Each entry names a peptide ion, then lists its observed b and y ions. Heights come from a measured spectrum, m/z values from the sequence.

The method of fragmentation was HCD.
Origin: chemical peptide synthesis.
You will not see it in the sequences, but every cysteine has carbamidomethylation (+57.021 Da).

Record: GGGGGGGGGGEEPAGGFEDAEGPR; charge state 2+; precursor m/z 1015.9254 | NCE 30
m/z 175.119 | int 672 | ann y1
m/z 272.172 | int 366 | ann y2
m/z 286.115 | int 430 | ann b5
m/z 329.193 | int 2268 | ann y3
m/z 400.158 | int 443 | ann b7
m/z 458.236 | int 560 | ann y4
m/z 529.273 | int 1937 | ann y5
m/z 644.300 | int 883 | ann y6
m/z 700.265 | int 522 | ann b11
m/z 773.342 | int 1226 | ann y7
m/z 829.307 | int 1262 | ann b12
m/z 844.861 | int 440 | ann y18^2
m/z 873.372 | int 418 | ann y19^2
m/z 920.411 | int 497 | ann y8
m/z 977.432 | int 1345 | ann y9
m/z 1034.454 | int 3123 | ann y10
m/z 1105.491 | int 771 | ann y11
m/z 1202.544 | int 10000 | ann y12
m/z 1331.586 | int 2073 | ann y13
m/z 1460.629 | int 616 | ann y14
m/z 1517.650 | int 773 | ann y15
m/z 1574.672 | int 806 | ann y16
m/z 1631.693 | int 489 | ann y17

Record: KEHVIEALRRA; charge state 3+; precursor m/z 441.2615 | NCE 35
m/z 198.106 | int 20 | ann b3^2
m/z 246.156 | int 320 | ann y2
m/z 247.640 | int 36 | ann b4^2
m/z 258.145 | int 583 | ann b2
m/z 258.174 | int 310 | ann y4^2
m/z 293.693 | int 2183 | ann y5^2
m/z 304.182 | int 56 | ann b5^2
m/z 358.214 | int 235 | ann y6^2
m/z 368.703 | int 77 | ann b6^2
m/z 395.204 | int 416 | ann b3
m/z 404.222 | int 114 | ann b7^2
m/z 414.756 | int 2396 | ann y7^2
m/z 464.290 | int 4978 | ann y8^2
m/z 494.272 | int 331 | ann b4
m/z 515.341 | int 36 | ann y4
m/z 532.820 | int 10000 | ann y9^2
m/z 538.814 | int 73 | ann b9^2
m/z 586.378 | int 254 | ann y5
m/z 597.341 | int 7329 | ann y10^2
m/z 607.356 | int 50 | ann b5
m/z 715.421 | int 107 | ann y6
m/z 736.399 | int 39 | ann b6
m/z 828.505 | int 263 | ann y7
m/z 927.573 | int 113 | ann y8

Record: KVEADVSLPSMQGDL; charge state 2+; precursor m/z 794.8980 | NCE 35
m/z 132.102 | int 5162 | ann y1
m/z 228.171 | int 1218 | ann b2
m/z 247.129 | int 2399 | ann y2
m/z 357.213 | int 2380 | ann b3
m/z 428.250 | int 1763 | ann b4
m/z 432.209 | int 3312 | ann y4
m/z 543.277 | int 4033 | ann b5
m/z 563.249 | int 1618 | ann y5
m/z 642.346 | int 3896 | ann b6
m/z 729.378 | int 3530 | ann b7
m/z 747.334 | int 9887 | ann y7
m/z 842.462 | int 10000 | ann b8
m/z 860.418 | int 1048 | ann y8
m/z 1026.547 | int 2055 | ann b10

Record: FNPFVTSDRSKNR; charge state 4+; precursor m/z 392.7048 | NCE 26
m/z 175.119 | int 510 | ann y1
m/z 220.802 | int 121 | ann y5^3
m/z 262.119 | int 1855 | ann b2
m/z 288.155 | int 161 | ann y7^3
m/z 289.162 | int 82 | ann y2
m/z 321.837 | int 688 | ann y8^3
m/z 330.699 | int 875 | ann y5^2
m/z 354.860 | int 70 | ann y9^3
m/z 359.171 | int 667 | ann b3
m/z 388.212 | int 520 | ann y6^2
m/z 403.883 | int 65 | ann y10^3
m/z 431.728 | int 4050 | ann y7^2
m/z 436.234 | int 3992 | ann y11^3
m/z 474.248 | int 332 | ann y12^3
m/z 482.252 | int 10000 | ann y8^2
m/z 504.289 | int 144 | ann y4
m/z 506.240 | int 808 | ann b4
m/z 531.786 | int 4009 | ann y9^2
m/z 605.320 | int 2622 | ann y10^2
m/z 653.847 | int 51 | ann y11^2
m/z 706.356 | int 30 | ann b6

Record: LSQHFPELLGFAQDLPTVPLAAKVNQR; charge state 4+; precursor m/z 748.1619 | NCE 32
m/z 175.119 | int 368 | ann y1
m/z 201.123 | int 555 | ann b2
m/z 303.178 | int 135 | ann y2
m/z 322.696 | int 50 | ann y5^2
m/z 329.182 | int 144 | ann b3
m/z 393.733 | int 300 | ann y7^2
m/z 417.220 | int 435 | ann y3
m/z 420.206 | int 363 | ann b7^2
m/z 431.926 | int 1187 | ann y12^3
m/z 450.275 | int 144 | ann y8^2
m/z 466.241 | int 516 | ann b4
m/z 469.621 | int 71 | ann y13^3
m/z 476.748 | int 802 | ann b8^2
m/z 498.801 | int 5068 | ann y9^2
m/z 516.289 | int 653 | ann y4
m/z 533.290 | int 354 | ann b9^2
m/z 548.335 | int 992 | ann y10^2
m/z 550.649 | int 131 | ann y15^3
m/z 561.801 | int 1078 | ann b10^2
m/z 598.859 | int 432 | ann y11^2
m/z 613.309 | int 2566 | ann b5
m/z 635.335 | int 525 | ann b11^2
m/z 644.384 | int 516 | ann y5
m/z 647.385 | int 10000 | ann y12^2
m/z 670.854 | int 284 | ann b12^2
m/z 680.053 | int 87 | ann y19^3
m/z 703.928 | int 2001 | ann y13^2
m/z 710.362 | int 143 | ann b6
m/z 715.421 | int 717 | ann y6
m/z 734.883 | int 98 | ann b13^2
m/z 761.441 | int 1740 | ann y14^2
m/z 786.458 | int 656 | ann y7
m/z 792.396 | int 316 | ann b14^2
m/z 825.470 | int 1204 | ann y15^2
m/z 839.405 | int 1179 | ann b7
m/z 860.989 | int 760 | ann y16^2
m/z 899.542 | int 220 | ann y8
m/z 952.489 | int 1495 | ann b8
m/z 963.034 | int 519 | ann y18^2
m/z 996.595 | int 5869 | ann y9
m/z 1065.573 | int 876 | ann b9
m/z 1095.663 | int 235 | ann y10
m/z 1122.594 | int 1428 | ann b10
m/z 1196.711 | int 221 | ann y11
m/z 1269.663 | int 472 | ann b11
m/z 1293.764 | int 1367 | ann y12
m/z 1340.700 | int 367 | ann b12

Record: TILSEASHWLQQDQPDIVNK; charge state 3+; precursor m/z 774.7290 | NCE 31
m/z 147.113 | int 2391 | ann y1
m/z 215.139 | int 7563 | ann b2
m/z 261.156 | int 6333 | ann y2
m/z 343.198 | int 1088 | ann y6^2
m/z 360.224 | int 4453 | ann y3
m/z 473.308 | int 2954 | ann y4
m/z 685.388 | int 10000 | ann y6
m/z 755.370 | int 722 | ann b13^2
m/z 810.910 | int 1276 | ann y13^2
m/z 813.446 | int 1630 | ann y7
m/z 839.426 | int 944 | ann b8
m/z 854.426 | int 1360 | ann y14^2
m/z 889.945 | int 1577 | ann y15^2
m/z 928.473 | int 2974 | ann y8
m/z 954.466 | int 833 | ann y16^2
m/z 997.982 | int 4470 | ann y17^2
m/z 1025.505 | int 2129 | ann b9
m/z 1054.524 | int 4756 | ann y18^2
m/z 1056.532 | int 1992 | ann y9
m/z 1138.589 | int 2185 | ann b10
m/z 1184.591 | int 1329 | ann y10
m/z 1266.648 | int 1519 | ann b11
m/z 1297.675 | int 1536 | ann y11
m/z 1483.754 | int 1233 | ann y12